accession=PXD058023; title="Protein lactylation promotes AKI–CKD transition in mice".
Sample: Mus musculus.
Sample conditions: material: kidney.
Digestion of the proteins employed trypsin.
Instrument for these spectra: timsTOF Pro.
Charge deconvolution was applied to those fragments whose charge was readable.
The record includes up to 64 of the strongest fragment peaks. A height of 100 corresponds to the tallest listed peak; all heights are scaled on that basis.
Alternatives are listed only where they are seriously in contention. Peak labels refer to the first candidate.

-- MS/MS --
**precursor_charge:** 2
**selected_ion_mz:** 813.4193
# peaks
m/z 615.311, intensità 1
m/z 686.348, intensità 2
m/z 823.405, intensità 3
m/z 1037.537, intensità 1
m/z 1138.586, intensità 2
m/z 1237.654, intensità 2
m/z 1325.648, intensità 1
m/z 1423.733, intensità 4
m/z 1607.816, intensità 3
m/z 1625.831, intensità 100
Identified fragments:
p+	1625.83
y(12)+	1423.73
y(8)+	823.41
y(10)+	1138.59
y(11)+	1237.65
y(7)+	686.35
b(11)+	1325.65
y(6)+	615.31
y(9)+	1037.54
Putative peptide: TTWVTK(+86.04)HAAENPGK [low]
Observed mass: 1624.824 Da